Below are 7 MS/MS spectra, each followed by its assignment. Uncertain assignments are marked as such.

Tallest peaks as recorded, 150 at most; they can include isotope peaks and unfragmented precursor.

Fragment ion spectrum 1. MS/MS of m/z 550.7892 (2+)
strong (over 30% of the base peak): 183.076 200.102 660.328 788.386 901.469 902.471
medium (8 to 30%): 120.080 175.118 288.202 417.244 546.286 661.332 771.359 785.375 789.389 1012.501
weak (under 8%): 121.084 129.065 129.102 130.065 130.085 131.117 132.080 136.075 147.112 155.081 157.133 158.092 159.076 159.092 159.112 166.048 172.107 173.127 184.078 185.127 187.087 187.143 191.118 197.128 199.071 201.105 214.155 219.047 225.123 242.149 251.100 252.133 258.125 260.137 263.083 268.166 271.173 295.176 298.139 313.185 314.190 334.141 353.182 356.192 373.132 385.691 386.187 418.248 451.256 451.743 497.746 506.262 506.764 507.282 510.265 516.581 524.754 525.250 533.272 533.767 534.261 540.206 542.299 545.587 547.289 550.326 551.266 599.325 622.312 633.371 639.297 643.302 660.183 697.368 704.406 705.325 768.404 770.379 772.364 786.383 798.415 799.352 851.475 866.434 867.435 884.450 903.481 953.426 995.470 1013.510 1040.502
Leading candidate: AQLQNEEIR (near certain, 99%)
Modifications: none
Elemental formula: C45H77N15O17
Cleavages seen: 7 of 8
Fragment assignments:
ion	m/z
y1	175.118
y2	288.202
y3	417.244
y4	546.286
y5	660.328
y6	788.386
y7	901.469
b2	200.102
b3	313.185
y1-NH3	158.092
y2-NH3	271.173
y5-NH3	643.302
y6-H2O	770.379
y6-NH3	771.359
y6-H2O 2+	385.691
y6-NH3 2+	386.187
y7-NH3	884.450
y8-NH3	1012.501
y8-H2O 2+	506.262
b2-NH3	183.076
b3-H2O	295.176
a2	172.107
internal QL-CO	214.155
internal QL	242.149
internal LQN	356.192
internal NEE	373.132
b2-NH3 isotope	184.078
b2 isotope	201.105
b3 isotope	314.190
y3 isotope	418.248
y8-H2O 2+ isotope	506.764
y4 isotope	547.289
y5 isotope	661.332
y6-NH3 isotope	772.364
y6 isotope	789.389
y7 isotope	902.471
y7 2nd isotope	903.481
y8-NH3 isotope	1013.510

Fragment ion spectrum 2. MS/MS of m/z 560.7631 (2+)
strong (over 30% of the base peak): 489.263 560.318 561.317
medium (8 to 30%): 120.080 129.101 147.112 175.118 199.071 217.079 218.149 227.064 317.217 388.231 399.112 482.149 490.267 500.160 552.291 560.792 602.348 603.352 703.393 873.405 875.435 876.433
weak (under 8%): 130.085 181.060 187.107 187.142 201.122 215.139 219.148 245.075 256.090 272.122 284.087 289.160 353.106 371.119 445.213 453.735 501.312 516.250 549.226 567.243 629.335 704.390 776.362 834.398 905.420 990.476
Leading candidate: EDGDTLGDVAK picked at isotope +1 (near certain, 99%)
Modifications: none
Elemental formula: C45H74N12O21
Cleavages seen: 8 of 10
Protein match: FACT complex subunit ssrp1-B (hmg-3, O01683)
Fragment assignments:
ion	m/z
y1	147.112
y2	218.149
y3	317.217
y5	489.263
y6	602.348
y7	703.393
y9	875.435
y10	990.476
b2	245.075
y1-H2O	129.101
y1-NH3	130.085
y2-NH3	201.122
b2-H2O	227.064
b3-H2O	284.087
b4-H2O	399.112
b5-H2O	500.160
a2	217.079
internal TL-CO	187.142
internal TL	215.139
internal GDV	272.122
y5 isotope	490.267
y6 isotope	603.352
y9 isotope	876.433

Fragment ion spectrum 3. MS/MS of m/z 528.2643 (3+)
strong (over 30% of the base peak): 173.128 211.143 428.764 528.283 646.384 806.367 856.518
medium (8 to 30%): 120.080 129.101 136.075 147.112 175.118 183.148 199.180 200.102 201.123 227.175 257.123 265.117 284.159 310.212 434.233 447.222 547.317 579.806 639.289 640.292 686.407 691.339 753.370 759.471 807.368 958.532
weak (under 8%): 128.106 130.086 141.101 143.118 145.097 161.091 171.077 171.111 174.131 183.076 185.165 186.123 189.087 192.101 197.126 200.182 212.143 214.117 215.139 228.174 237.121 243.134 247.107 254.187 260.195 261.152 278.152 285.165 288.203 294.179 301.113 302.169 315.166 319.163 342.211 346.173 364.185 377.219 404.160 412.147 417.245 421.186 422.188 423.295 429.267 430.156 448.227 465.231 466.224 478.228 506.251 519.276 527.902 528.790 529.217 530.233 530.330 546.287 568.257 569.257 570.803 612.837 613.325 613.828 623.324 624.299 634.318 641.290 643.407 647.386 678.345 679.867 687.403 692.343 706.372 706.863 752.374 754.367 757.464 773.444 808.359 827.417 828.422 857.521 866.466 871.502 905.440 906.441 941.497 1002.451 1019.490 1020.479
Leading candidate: SLYTVNVN(+0.98)GQEVMK (near certain, 99%)
Modifications: deamidation on N8
Elemental formula: C68H111N17O24S
Cleavages seen: 10 of 13
Fragment assignments:
ion	m/z
y1	147.112
y2	278.152
y3	377.219
y5	634.318
y6	691.339
y6 2+	346.173
y7	806.367
y8	905.440
b2	201.123
b3	364.185
b4	465.231
b6	678.345
y1-H2O	129.101
y1-NH3	130.086
y9-NH3	1002.451
b4-H2O	447.222
b5-H2O	546.287
a2	173.128
internal N(+0.98)GQ	301.113
internal TVN	315.166
internal N(+0.98)GQE	430.156
internal YTVN	478.228
immonium Y	136.075
a2 isotope	174.131
b4-H2O isotope	448.227
y6 isotope	692.343
y7 isotope	807.368
y8 isotope	906.441

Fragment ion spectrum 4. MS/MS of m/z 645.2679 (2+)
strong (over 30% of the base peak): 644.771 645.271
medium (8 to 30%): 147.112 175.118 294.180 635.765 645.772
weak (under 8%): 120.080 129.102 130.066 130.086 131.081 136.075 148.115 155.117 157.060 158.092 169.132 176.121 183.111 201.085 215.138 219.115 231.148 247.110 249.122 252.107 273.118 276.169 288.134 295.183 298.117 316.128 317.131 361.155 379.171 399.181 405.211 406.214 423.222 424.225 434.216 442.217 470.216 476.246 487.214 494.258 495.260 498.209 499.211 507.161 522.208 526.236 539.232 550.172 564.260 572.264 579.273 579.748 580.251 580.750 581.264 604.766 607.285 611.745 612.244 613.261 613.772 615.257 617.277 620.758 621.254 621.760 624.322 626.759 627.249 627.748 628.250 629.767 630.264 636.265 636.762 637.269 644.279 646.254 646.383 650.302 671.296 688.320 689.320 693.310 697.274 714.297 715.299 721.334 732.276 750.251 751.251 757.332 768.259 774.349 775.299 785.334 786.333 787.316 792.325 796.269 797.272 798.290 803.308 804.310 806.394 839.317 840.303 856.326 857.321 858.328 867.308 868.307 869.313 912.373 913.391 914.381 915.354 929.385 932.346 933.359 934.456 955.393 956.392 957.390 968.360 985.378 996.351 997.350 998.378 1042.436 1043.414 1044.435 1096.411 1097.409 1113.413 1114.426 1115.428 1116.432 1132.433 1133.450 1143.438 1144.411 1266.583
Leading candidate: M(+15.99)VNHFC(+47.98)AEFK (very likely, 90%)
Modifications: oxidation on M1 and trioxidation on C6
Elemental formula: C55H80N14O18S2
Cleavages seen: 7 of 9
Protein match: Heat shock protein hsp-1 (hsp-1, P09446)
Fragment assignments:
ion	m/z
y1	147.112
y2	294.180
y3	423.222
y4	494.258
y6	792.325
y7	929.385
y8	1043.414
y8 2+	522.208
b2	247.110
b3	361.155
b4	498.209
b6	796.269
b7	867.308
b8	996.351
y1-H2O	129.102
y1-NH3	130.086
y2-H2O	276.169
y3-H2O	405.211
y4-H2O	476.246
y5-H2O	627.249
y6-NH3	775.299
b2-CH4SO	183.111
b4-CH4SO	434.216
b6-CH4SO	732.276
b7-CH4SO	803.308
b8-CH4SO	932.346
a2	219.115
a4	470.216
a7	839.317
a8	968.360
p-CH4SO 2+	613.261
internal AE	201.085
internal NH	252.107
internal HFC(+47.98)A	507.161
internal NHFC(+47.98)	550.172
immonium F	120.080
y1 isotope	148.115
y2 isotope	295.183
y3-H2O isotope	406.214
y3 isotope	424.225
y4 isotope	495.260
b4 isotope	499.211
y5-H2O isotope	628.250
b6 isotope	797.272
b7-CH4SO isotope	804.310
b7 isotope	868.307
b7 2nd isotope	869.313
b8 isotope	997.350

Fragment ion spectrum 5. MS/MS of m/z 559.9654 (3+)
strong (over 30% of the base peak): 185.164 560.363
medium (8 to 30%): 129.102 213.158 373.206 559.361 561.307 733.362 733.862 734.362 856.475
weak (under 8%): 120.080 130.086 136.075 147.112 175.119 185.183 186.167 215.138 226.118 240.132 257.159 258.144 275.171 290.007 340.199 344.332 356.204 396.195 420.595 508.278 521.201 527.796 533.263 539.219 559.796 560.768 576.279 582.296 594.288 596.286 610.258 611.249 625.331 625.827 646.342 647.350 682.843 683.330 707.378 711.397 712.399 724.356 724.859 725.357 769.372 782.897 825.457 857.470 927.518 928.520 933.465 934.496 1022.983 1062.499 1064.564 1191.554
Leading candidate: LVTN(+0.98)GQHAPLLEEQK (near certain, 98%)
Modifications: deamidation on N4
Elemental formula: C73H120N20O25
Cleavages seen: 11 of 14
Protein match: Fibronectin type-III domain-containing protein (let-805, Q9UB28)
Fragment assignments:
ion	m/z
y1	147.112
y2	275.171
y4	533.263
y5	646.342
y7	856.475
y8	927.518
y9	1064.564
y11 2+	625.331
y12 2+	682.843
y13 2+	733.362
y14 2+	782.897
b2	213.158
y1-H2O	129.102
y1-NH3	130.086
y2-H2O	257.159
y2-NH3	258.144
y13-H2O 2+	724.356
y13-NH3 2+	724.859
a2	185.164
a2 isotope	186.167
y5 isotope	647.350
y13-NH3 2+ isotope	725.357
y13 2+ isotope	733.862
y13 2+ 2nd isotope	734.362
y8 isotope	928.520

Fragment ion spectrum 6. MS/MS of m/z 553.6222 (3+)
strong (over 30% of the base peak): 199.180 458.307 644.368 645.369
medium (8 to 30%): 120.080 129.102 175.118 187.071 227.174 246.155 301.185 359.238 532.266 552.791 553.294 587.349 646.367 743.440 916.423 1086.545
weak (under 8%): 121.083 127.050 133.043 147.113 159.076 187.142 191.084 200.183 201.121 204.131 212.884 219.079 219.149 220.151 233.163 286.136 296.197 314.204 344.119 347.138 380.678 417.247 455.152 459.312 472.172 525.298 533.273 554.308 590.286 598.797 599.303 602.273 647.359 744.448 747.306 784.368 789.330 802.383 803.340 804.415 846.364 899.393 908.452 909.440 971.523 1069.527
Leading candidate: IISMQN(+0.98)GGNVGEVLAR (near certain, 98%)
Modifications: deamidation on N6
Elemental formula: C69H119N21O24S
Cleavages seen: 12 of 15
Protein match: Probable arginine kinase ZC434.8 (ZC434.8, Q27535)
Fragment assignments:
ion	m/z
y1	175.118
y2	246.155
y3	359.238
y4	458.307
y5	587.349
y6	644.368
y7	743.440
y10	971.523
y11	1086.545
b2	227.174
b3	314.204
b8	802.383
b9	916.423
y11-NH3	1069.527
y12-H2O 2+	598.797
y12-NH3 2+	599.303
b3-H2O	296.197
b8-H2O	784.368
b9-NH3	899.393
a2	199.180
internal GE-CO	159.076
internal GE	187.071
internal SM-CO	191.084
internal IS	201.121
internal SM	219.079
internal VGE	286.136
internal N(+0.98)GGN	344.119
internal SMQ	347.138
a2 isotope	200.183
y4 isotope	459.312
y6 isotope	645.369
y6 2nd isotope	646.367
y7 isotope	744.448

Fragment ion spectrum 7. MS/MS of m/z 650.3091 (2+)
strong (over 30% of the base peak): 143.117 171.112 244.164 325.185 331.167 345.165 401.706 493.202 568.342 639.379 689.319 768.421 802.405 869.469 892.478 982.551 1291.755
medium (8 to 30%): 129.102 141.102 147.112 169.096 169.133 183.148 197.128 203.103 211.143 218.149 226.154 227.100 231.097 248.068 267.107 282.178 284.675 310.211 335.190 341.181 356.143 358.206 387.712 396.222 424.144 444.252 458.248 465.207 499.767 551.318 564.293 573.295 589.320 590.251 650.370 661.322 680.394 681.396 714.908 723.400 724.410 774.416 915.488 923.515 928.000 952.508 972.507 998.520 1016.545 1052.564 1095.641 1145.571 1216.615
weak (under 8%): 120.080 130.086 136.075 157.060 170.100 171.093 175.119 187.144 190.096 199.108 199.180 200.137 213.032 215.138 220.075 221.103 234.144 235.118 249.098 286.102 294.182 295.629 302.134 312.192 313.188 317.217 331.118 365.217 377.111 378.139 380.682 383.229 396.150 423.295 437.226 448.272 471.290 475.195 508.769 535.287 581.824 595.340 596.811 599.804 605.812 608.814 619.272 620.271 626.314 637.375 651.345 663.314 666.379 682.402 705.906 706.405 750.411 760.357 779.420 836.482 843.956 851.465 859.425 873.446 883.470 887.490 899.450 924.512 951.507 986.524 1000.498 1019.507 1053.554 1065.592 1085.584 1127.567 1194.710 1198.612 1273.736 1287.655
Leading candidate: SC(+57.02)ESLGAFITSK (long shot, 35%) / another sequence or form (likely, 65%)
Fragment assignments:
ion	m/z
y1	147.112
y2	234.144
y3	335.190
y4	448.272
y5	595.340
y6	666.379
y7	723.400
y8	836.482
y9	923.515
y10	1052.564
b2	248.068
b3	377.111
y1-H2O	129.102
y1-NH3	130.086
a2	220.075
immonium F	120.080
y7 isotope	724.410
y9 isotope	924.512

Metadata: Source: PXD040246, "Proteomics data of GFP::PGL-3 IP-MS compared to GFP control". Source organism: Caenorhabditis elegans. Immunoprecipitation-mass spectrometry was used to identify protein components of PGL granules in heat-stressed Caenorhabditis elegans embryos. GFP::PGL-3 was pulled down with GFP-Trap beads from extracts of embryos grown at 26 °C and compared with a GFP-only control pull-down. The protease used was trypsin. Spectra from Orbitrap Exploris 480, fragmentation method HCD.